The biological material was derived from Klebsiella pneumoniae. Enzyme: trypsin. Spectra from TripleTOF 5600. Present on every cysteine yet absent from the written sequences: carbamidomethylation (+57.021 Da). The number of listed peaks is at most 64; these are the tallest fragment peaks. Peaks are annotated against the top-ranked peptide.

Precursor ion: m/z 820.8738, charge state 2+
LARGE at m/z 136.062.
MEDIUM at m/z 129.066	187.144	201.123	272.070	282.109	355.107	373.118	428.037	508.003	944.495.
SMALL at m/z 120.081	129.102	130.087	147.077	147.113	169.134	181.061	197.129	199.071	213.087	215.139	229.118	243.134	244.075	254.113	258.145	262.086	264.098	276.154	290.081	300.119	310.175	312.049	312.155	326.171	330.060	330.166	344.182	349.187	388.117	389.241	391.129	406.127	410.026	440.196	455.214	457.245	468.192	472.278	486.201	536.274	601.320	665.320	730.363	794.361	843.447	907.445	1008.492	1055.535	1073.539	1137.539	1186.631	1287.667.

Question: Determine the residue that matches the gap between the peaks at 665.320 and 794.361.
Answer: The residue mass of glutamate (E) is 129.043, which matches the gap of 129.041.

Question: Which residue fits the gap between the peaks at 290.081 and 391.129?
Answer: The two peaks differ by 101.048; this matches threonine (T), residue mass 101.048.

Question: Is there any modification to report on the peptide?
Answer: Yes. To be listed: oxidation on M10.

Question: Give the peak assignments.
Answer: y1 147.113, y2 276.154, y3 389.241, y4 536.274, y5 665.320, y6 794.361, y7 907.445, y8 1008.492, y9 1137.539, b2 290.081, b3 391.129, y1-H2O 129.102, y1-NH3 130.087, y2-H2O 258.145, y4-CH4SO 472.278, y5-CH4SO 601.320, y6-CH4SO 730.363, y7-CH4SO 843.447, y8-CH4SO 944.495, y9-CH4SO 1073.539, y11-CH4SO 1287.667, b2-H2O 272.070, b3-H2O 373.118, b4-H2O 486.201, a2 262.086, int(TLE-H2O) 326.171, int(TLE) 344.182, int(EEM[+15.9949]-H2O) 388.117, int(EEM[+15.9949]) 406.127

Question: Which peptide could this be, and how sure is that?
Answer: ECTLETLEEM[+15.9949]LEK 99%